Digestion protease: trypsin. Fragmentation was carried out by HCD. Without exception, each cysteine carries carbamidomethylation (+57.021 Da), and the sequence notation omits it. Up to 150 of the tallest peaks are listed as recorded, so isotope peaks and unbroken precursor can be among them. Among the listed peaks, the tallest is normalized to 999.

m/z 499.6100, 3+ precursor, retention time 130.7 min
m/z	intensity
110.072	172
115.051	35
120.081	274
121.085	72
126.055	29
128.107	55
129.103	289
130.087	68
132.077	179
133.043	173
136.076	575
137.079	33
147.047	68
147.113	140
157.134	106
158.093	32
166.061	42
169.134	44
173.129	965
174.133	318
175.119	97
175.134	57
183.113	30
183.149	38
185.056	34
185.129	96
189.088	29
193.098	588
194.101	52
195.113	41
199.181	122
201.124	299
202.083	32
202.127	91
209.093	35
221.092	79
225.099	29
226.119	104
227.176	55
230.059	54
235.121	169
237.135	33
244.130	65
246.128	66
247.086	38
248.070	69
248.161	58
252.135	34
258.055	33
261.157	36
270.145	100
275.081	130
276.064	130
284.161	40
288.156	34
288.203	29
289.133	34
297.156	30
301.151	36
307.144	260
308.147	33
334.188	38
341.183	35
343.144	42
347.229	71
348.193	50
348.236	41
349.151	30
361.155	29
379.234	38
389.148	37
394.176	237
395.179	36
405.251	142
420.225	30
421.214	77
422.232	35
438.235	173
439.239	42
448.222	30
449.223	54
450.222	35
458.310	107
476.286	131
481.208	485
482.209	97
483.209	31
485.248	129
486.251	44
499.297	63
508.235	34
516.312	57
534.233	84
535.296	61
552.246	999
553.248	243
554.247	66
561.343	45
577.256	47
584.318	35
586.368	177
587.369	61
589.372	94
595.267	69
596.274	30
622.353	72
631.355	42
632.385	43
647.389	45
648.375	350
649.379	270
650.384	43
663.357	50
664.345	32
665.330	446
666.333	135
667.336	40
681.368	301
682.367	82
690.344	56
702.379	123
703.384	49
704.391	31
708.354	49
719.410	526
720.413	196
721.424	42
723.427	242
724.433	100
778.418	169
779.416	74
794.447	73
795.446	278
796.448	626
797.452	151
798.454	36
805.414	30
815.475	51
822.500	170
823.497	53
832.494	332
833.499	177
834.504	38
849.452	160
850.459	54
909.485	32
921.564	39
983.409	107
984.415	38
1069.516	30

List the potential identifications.
DKPPPIALIASSCK - 99%

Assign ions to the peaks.
y1 +K 147.11, y2 +C 307.14, y3 +S 394.18, y4 +S 481.21, y5 +A 552.25, y6 +I 665.33, y7 +L 778.42, y8 +A 849.45, b2 +DK 244.13, b3 +P 341.18, b4 +P 438.24, b6 +PI 648.38, b7 +A 719.41, b8 +L 832.49, y1-H2O 129.10, y1-NH3 130.09, y2-H2O 289.13, y5-H2O 534.23, b2-H2O 226.12, b4-H2O 420.23, b4-NH3 421.21, b7-NH3 702.38, b8-NH3 815.48, int PPIA 379.23, int PPPI 405.25, int PPPIA 476.29, int PPPIAL 589.37, imm C(cam) 133.04, y2 isotope 308.15, y3 isotope 395.18, b4 isotope 439.24, y4 isotope 482.21, y4 2nd isotope 483.21, y5 isotope 553.25, y5 2nd isotope 554.25, b6 isotope 649.38, b6 2nd isotope 650.38, y6 isotope 666.33, y6 2nd isotope 667.34, b7-NH3 isotope 703.38, b7-NH3 2nd isotope 704.39, b7 isotope 720.41, y7 isotope 779.42, b8 isotope 833.50, b8 2nd isotope 834.50, y8 isotope 850.46

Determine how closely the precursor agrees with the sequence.
The mass error is +0.9 ppm, as the calculated m/z is 499.6096.